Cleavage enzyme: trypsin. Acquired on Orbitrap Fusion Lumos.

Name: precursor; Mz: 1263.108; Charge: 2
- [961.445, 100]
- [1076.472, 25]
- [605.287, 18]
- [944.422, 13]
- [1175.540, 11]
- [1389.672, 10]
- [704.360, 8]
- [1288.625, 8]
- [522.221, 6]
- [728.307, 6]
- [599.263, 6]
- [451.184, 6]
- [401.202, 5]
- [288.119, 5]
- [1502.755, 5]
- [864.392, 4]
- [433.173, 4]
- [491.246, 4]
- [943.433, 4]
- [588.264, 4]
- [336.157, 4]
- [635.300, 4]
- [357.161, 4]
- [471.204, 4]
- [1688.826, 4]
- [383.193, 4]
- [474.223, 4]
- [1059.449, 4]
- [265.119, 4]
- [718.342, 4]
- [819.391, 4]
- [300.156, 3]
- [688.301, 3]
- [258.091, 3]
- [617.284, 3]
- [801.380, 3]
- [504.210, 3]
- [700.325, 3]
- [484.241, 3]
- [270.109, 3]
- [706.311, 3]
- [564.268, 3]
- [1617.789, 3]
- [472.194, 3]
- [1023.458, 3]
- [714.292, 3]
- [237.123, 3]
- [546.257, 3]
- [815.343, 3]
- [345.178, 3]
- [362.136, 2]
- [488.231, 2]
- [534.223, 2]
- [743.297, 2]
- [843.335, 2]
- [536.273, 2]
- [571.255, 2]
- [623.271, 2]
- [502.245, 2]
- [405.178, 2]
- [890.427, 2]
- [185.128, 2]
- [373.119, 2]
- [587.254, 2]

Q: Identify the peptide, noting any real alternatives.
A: IADTYATTADLTLVDPC[Carbamidomethyl]VNQESK - high

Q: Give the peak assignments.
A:
185.128: b(2)
237.123: int(TY-CO)
258.091: int(PC[Carbamidomethyl])
265.119: int(TY)
270.109: int(ADT-H2O)
288.119: int(ADT)
300.156: b(3)
336.157: int(TYA)
345.178: y(3)-H2O
357.161: int(PC[Carbamidomethyl]V)
373.119: int(DPC[Carbamidomethyl])
383.193: b(4)-H2O
401.202: b(4)
451.184: int(ADTY)
471.204: int(PC[Carbamidomethyl]VN)
474.223: y(4)-NH3
491.246: y(4)
536.273: a(5)
546.257: b(5)-H2O
564.268: b(5)
588.264: y(5)-NH3
599.263: int(PC[Carbamidomethyl]VNQ)
605.287: y(5)
635.300: b(6)
704.360: y(6)
718.342: b(7)-H2O
728.307: int(PC[Carbamidomethyl]VNQE)
819.391: b(8)-H2O
864.392: y(7)
890.427: b(9)-H2O
943.433: y(8)-H2O
944.422: y(8)-NH3
961.445: y(8)
1023.458: b(10)
1059.449: y(9)-NH3
1076.472: y(9)
1175.540: y(10)
1288.625: y(11)
1389.672: y(12)
1502.755: y(13)
1617.789: y(14)
1688.826: y(15)

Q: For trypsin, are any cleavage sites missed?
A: None.